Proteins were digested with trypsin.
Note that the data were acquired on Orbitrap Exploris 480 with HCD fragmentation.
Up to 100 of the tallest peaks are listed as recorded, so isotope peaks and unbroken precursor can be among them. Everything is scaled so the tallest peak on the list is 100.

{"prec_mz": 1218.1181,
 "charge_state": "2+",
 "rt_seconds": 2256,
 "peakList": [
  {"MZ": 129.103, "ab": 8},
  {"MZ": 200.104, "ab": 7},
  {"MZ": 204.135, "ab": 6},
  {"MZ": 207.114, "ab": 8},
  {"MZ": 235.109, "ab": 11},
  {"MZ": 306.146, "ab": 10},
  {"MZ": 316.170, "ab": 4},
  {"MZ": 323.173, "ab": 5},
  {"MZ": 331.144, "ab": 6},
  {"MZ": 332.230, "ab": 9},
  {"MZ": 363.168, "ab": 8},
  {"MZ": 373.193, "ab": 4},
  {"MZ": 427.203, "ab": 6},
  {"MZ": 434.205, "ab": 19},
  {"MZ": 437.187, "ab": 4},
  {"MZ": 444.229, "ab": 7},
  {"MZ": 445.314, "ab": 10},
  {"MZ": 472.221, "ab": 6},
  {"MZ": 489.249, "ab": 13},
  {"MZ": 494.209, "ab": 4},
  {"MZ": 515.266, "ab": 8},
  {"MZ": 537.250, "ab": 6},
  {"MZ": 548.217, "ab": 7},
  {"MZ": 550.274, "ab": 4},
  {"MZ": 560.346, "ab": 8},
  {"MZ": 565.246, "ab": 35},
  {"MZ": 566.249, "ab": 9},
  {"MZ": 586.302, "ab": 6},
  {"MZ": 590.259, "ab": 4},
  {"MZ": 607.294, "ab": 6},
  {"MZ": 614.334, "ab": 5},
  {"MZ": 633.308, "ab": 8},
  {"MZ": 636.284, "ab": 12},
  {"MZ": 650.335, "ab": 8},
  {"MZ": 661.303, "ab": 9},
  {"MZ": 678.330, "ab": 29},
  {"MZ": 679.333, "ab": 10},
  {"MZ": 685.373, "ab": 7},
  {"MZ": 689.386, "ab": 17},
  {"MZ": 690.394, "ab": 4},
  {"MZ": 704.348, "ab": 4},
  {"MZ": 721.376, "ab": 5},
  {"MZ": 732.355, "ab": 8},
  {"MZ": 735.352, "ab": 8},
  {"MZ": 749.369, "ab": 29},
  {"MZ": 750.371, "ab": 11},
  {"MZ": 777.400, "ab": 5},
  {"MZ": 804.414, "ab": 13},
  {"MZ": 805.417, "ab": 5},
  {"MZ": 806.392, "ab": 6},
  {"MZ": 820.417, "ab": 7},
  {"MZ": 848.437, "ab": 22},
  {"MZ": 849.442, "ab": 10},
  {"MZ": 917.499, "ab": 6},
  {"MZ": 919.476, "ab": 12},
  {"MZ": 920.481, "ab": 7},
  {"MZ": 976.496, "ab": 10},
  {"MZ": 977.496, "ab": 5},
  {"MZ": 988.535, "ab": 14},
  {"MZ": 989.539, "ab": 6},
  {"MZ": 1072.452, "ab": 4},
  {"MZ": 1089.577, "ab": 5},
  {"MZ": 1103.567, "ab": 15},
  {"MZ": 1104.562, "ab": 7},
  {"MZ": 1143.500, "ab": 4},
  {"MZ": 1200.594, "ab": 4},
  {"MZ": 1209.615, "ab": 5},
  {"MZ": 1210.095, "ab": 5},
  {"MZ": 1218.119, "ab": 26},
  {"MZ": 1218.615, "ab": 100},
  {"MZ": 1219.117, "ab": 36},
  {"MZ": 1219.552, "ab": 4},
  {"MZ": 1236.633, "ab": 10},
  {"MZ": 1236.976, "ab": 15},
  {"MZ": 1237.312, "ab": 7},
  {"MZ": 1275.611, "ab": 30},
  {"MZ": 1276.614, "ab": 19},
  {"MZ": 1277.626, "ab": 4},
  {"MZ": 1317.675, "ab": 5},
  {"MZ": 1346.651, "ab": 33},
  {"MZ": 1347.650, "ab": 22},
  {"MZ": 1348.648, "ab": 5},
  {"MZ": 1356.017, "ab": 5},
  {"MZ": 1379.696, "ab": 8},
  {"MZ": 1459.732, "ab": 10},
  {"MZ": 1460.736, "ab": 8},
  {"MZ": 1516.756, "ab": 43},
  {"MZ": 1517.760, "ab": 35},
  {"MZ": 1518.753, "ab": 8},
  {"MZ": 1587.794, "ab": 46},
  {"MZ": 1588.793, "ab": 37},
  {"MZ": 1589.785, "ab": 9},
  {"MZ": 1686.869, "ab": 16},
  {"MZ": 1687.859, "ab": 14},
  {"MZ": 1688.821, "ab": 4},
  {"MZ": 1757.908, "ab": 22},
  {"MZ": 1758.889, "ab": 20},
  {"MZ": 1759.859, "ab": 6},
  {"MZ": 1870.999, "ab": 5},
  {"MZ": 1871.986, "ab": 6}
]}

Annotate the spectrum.
* 204.135 = y2
* 332.230 = y3
* 445.314 = y4
* 560.346 = y5
* 689.386 = y6
* 804.414 = y7
* 917.499 = y8
* 988.535 = y9
* 1103.567 = y10
* 1275.611 = y12
* 1346.651 = y13
* 1459.732 = y14
* 1516.756 = y15
* 1587.794 = y16
* 1686.869 = y17
* 1757.908 = y18
* 1870.999 = y19
* 235.109 = b2
* 306.146 = b3
* 434.205 = b4
* 565.246 = b5
* 678.330 = b6
* 749.369 = b7
* 848.437 = b8
* 919.476 = b9
* 976.496 = b10
* 1089.577 = b11
* 129.103 = y1-H2O
* 548.217 = b5-NH3
* 661.303 = b6-NH3
* 207.114 = a2
* 537.250 = a5
* 650.335 = a6
* 721.376 = a7
* 1218.119 = p^2+
* 200.104 = int. AQ
* 316.170 = int. MIA
* 331.144 = int. AQM
* 363.168 = int. YAQ
* 373.193 = int. QMI
* 444.229 = int. AQMI
* 494.209 = int. YAQM
* 566.249 = b5 iso1
* 679.333 = b6 iso1
* 690.394 = y6 iso1
* 750.371 = b7 iso1
* 805.417 = y7 iso1
* 849.442 = b8 iso1
* 920.481 = b9 iso1
* 977.496 = b10 iso1
* 989.539 = y9 iso1
* 1104.562 = y10 iso1
* 1276.614 = y12 iso1
* 1277.626 = y12 iso2
* 1347.650 = y13 iso1
* 1348.648 = y13 iso2
* 1460.736 = y14 iso1
* 1517.760 = y15 iso1
* 1518.753 = y15 iso2
* 1588.793 = y16 iso1
* 1589.785 = y16 iso2
* 1687.859 = y17 iso1

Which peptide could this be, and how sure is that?
AYAQMIAVAGLAGDDALDEDLKGK
Confidence: 99%